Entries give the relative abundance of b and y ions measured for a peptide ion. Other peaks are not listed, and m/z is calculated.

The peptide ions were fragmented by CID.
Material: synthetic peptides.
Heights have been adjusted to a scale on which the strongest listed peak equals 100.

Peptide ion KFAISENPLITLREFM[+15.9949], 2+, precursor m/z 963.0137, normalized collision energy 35
347.208/2 = b3;
442.164/6 = y3;
460.292/12 = b4;
547.324/4 = b5;
598.265/18 = y4;
625.334/2 = y10++;
676.366/18 = b6;
711.349/18 = y5;
733.371/4 = y12++;
742.435/10 = b13++;
790.409/29 = b7;
806.956/18 = b14++;
812.397/88 = y6;
880.491/57 = b15++;
887.462/14 = b8;
898.966/27 = y15++;
925.481/27 = y7;
1000.546/14 = b9;
1038.565/8 = y8;
1113.630/55 = b10;
1135.618/100 = y9;
1214.678/10 = b11;
1249.661/45 = y10;
1327.762/12 = b12;
1378.703/18 = y11;
1465.736/43 = y12;
1483.863/4 = b13;
1578.820/10 = y13;
1612.906/4 = b14;
1649.857/12 = y14;
1796.925/4 = y15

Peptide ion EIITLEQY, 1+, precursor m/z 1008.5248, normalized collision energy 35
310.140/9 = y2;
356.218/5 = b3;
439.182/60 = y3;
457.266/25 = b4;
552.266/84 = y4;
570.350/38 = b5;
653.314/48 = y5;
699.392/92 = b6;
766.398/26 = y6;
827.451/100 = b7

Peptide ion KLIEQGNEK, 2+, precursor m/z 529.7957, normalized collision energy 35
224.114/2 = y4++;
242.186/9 = b2;
276.155/5 = y2;
355.270/20 = b3;
390.198/5 = y3;
409.206/5 = y7++;
447.220/18 = y4;
456.743/11 = b8++;
465.748/11 = y8++;
484.313/20 = b4;
575.278/30 = y5;
612.372/5 = b5;
669.393/5 = b6;
704.321/48 = y6;
783.436/7 = b7;
817.405/98 = y7;
912.479/34 = b8;
930.489/100 = y8

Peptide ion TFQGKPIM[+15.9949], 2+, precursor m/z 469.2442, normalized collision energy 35
166.053/41 = y1;
279.137/4 = y2;
376.190/17 = y3;
377.182/15 = b3;
386.721/1 = b7++;
434.203/21 = b4;
561.307/17 = y5;
562.298/16 = b5;
659.351/3 = b6;
772.435/100 = b7

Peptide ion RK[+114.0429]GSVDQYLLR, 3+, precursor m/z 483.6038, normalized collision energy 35
175.119/16 = y1;
200.127/2 = b2++;
201.147/4 = y3++;
228.638/2 = b3++;
272.154/15 = b4++;
282.679/3 = y4++;
288.203/41 = y2;
321.688/23 = b5++;
346.708/22 = y5++;
379.201/73 = b6++;
399.246/7 = b2;
401.287/99 = y3;
404.222/37 = y6++;
443.230/90 = b7++;
453.756/14 = y7++;
456.268/17 = b3;
497.272/4 = y8++;
524.762/79 = b8++;
525.783/11 = y9++;
543.300/10 = b4;
564.350/100 = y4;
581.304/42 = b9++;
637.846/24 = b10++;
642.368/35 = b5;
692.409/39 = y5;
757.395/13 = b6;
807.436/24 = y6;
885.454/4 = b7

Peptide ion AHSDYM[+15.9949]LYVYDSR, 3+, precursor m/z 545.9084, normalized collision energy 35
175.119/6 = y1;
209.103/1 = b2;
262.151/26 = y2;
270.624/3 = y4++;
287.616/1 = b5++;
320.158/12 = y5++;
361.134/13 = b6++;
377.178/14 = y3;
401.690/21 = y6++;
411.162/4 = b4;
417.676/35 = b7++;
458.232/12 = y7++;
499.208/100 = b8++;
531.750/11 = y8++;
540.241/74 = y4;
574.226/4 = b5;
613.282/2 = y9++;
630.274/22 = b10++;
639.310/67 = y5;
670.795/4 = y10++;
687.787/35 = b11++;
721.261/11 = b6;
731.303/3 = b12++;
802.373/17 = y6;
834.345/30 = b7;
915.457/5 = y7;
997.408/15 = b8;
1096.477/3 = b9

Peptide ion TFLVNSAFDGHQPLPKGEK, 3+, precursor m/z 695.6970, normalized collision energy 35
249.123/12 = b2;
362.207/10 = b3;
461.272/4 = y4;
545.804/5 = y10++;
558.325/3 = y5;
575.319/2 = b5;
595.285/2 = b11++;
603.317/2 = y11++;
659.315/2 = b12++;
662.351/3 = b6;
676.852/9 = y12++;
712.370/6 = y13++;
755.886/8 = y14++;
768.461/3 = y7;
812.908/44 = y15++;
862.442/47 = y16++;
918.984/100 = y17++;
995.483/1 = b9;
1090.600/1 = y10

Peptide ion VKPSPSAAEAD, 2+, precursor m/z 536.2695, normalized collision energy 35
205.082/6 = y2;
228.171/21 = b2;
334.124/1 = y3;
405.162/2 = y4;
412.255/3 = b4;
434.232/5 = b9++;
469.751/17 = b10++;
476.199/3 = y5;
486.735/2 = y10++;
596.340/2 = b6;
660.284/8 = y7;
667.377/6 = b7;
738.414/8 = b8;
844.368/100 = y9;
867.457/22 = b9;
938.494/5 = b10;
972.463/1 = y10

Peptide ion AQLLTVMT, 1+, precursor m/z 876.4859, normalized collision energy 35
313.187/1 = b3;
426.271/4 = b4;
451.222/2 = y4;
527.319/10 = b5;
564.306/5 = y5;
626.387/100 = b6;
677.390/6 = y6;
757.428/63 = b7;
805.449/1 = y7

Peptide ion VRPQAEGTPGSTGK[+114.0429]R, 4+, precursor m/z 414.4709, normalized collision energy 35
158.764/1 = y3+++;
175.119/2 = y1;
237.643/2 = y3++;
240.465/3 = y6+++;
241.148/8 = b4++;
256.177/27 = b2;
272.816/19 = y7+++;
276.666/62 = b5++;
288.167/8 = y4++;
306.498/4 = y8+++;
325.505/2 = y9+++;
331.683/5 = y5++;
341.188/100 = b6++;
360.193/5 = y6++;
368.520/5 = y10+++;
369.698/9 = b7++;
392.199/11 = y11+++;
408.720/11 = y7++;
417.257/1 = y2;
420.222/29 = b8++;
459.244/18 = y8++;
467.236/61 = y13+++;
468.749/1 = b9++;
474.278/14 = y3;
481.288/18 = b4;
487.754/77 = y9++;
497.259/4 = b10++;
519.269/7 = y14+++;
540.775/2 = b11++;
552.325/53 = b5;
575.326/7 = y4;
587.794/18 = y11++;
662.358/7 = y5;
681.368/5 = b6;
719.379/7 = y6;
738.389/3 = b7;
816.432/2 = y7;
839.437/3 = b8

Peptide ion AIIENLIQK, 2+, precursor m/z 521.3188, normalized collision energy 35
185.128/18 = b2;
275.171/9 = y2;
298.213/11 = b3;
388.255/13 = y3;
427.255/11 = b4;
429.258/86 = y7++;
485.800/4 = y8++;
501.340/7 = y4;
541.298/3 = b5;
615.382/27 = y5;
654.382/10 = b6;
744.425/47 = y6;
767.466/10 = b7;
857.509/100 = y7;
895.525/21 = b8

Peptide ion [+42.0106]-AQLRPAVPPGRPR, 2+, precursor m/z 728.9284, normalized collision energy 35
242.114/19 = b2;
272.172/24 = y2;
340.198/7 = b6++;
355.198/13 = b3;
425.256/5 = y8++;
428.273/2 = y3;
438.259/2 = b8++;
473.783/10 = y9++;
485.294/6 = y4;
486.785/10 = b9++;
511.299/78 = b4;
515.296/5 = b10++;
551.833/7 = y10++;
582.347/13 = y5;
593.346/100 = b11++;
608.352/10 = b5;
641.873/31 = b12++;
672.405/20 = y12++;
679.389/59 = b6;
778.468/83 = y7;
849.505/7 = y8;
875.510/3 = b8;
946.558/69 = y9;
972.562/5 = b9;
1029.584/16 = b10;
1102.659/2 = y10;
1185.685/19 = b11;
1282.738/5 = b12